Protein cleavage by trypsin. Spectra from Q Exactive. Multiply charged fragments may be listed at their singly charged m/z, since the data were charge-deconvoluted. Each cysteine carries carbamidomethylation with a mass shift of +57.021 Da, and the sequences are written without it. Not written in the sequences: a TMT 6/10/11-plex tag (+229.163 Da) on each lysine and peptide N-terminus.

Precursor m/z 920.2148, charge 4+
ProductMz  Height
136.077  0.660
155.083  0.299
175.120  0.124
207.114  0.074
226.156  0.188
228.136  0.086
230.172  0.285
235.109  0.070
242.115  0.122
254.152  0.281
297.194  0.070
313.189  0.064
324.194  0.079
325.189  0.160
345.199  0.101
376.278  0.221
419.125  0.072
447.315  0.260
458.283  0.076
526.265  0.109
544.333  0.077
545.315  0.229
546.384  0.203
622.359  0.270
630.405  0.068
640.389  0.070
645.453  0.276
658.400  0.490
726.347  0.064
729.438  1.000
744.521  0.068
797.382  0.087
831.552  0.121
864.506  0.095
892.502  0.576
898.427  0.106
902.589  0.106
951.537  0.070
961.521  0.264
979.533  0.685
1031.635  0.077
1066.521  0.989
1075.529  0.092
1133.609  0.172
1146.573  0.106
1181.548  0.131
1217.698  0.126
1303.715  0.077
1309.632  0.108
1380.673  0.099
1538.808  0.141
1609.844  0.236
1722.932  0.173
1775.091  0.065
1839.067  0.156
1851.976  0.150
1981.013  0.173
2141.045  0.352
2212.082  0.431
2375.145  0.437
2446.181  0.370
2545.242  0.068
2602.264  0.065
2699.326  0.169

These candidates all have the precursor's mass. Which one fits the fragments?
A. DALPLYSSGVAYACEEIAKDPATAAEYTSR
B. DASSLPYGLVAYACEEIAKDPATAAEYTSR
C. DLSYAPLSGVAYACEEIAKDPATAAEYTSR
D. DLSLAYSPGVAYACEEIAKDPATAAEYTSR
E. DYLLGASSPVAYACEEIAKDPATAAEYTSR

Candidate D. The number of matched b and y ions is 21 for A, 20 for B, 23 for C, 28 for D and 20 for E.

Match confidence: 0.99
Marked peaks:
ion	m/z
y1	175.120
y4	526.265
y6	726.347
y7	797.382
y8	898.427
y10	1066.521
y11	1181.548
y12	1538.808
y13	1609.844
y14	1722.932
y15	1851.976
y16	1981.013
y17	2141.045
y18	2212.082
y19	2375.145
y20	2446.181
y21	2545.242
y22	2602.264
y23	2699.326
b1	345.199
b2	458.283
b3	545.315
b4	658.400
b5	729.438
b6	892.502
b7	979.533
b9	1133.609
b11	1303.715
b4-H2O	640.389
b7-H2O	961.521
a4	630.405
a6	864.506
a7	951.537
int. PG	155.083
int. AY-CO	207.114
int. GVA	228.136
int. AY	235.109
int. SPG	242.115
int. PGV	254.152
int. PGVA	325.189
int. CEE	419.125
int. AKD	544.333
immonium Y	136.077
tag ion	230.172